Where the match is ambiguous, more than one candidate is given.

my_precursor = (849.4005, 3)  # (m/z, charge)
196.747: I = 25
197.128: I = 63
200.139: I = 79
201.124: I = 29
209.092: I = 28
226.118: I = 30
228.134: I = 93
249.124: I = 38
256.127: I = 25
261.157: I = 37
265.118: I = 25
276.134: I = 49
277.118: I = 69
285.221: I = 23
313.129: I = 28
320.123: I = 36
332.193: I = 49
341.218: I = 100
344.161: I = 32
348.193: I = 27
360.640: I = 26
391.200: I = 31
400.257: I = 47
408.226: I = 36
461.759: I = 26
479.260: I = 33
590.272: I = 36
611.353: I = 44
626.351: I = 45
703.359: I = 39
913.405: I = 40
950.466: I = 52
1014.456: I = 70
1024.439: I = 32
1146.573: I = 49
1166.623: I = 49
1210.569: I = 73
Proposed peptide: NLLFAGNSNFEEPVTGTM[Oxidation]EFGQK (probable, 90%)
Precursor mass error: +0.1 ppm
Backbone bonds with an ion: 7 of 22
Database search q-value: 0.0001
Organism: Chlorobaculum tepidum
Measured neutral mass: 2545.180 Da
Stretches of unproven order: N1-L2, F4-E12, P13-V14, G16-E19, G21-K23
Matched peaks:
- 341.218: b3
- 228.134: b2
- 200.139: a2
- 1210.569: y11
- 1014.456: y9
- 332.193: y3
- 276.134: internal FAG
- 1146.573: y11-64
- 913.405: y8
- 479.260: y4

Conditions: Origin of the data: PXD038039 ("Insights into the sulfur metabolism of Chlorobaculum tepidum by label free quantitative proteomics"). Species of origin: Chlorobaculum tepidum TLS. Digestion enzyme: trypsin. Precursors were fragmented using HCD.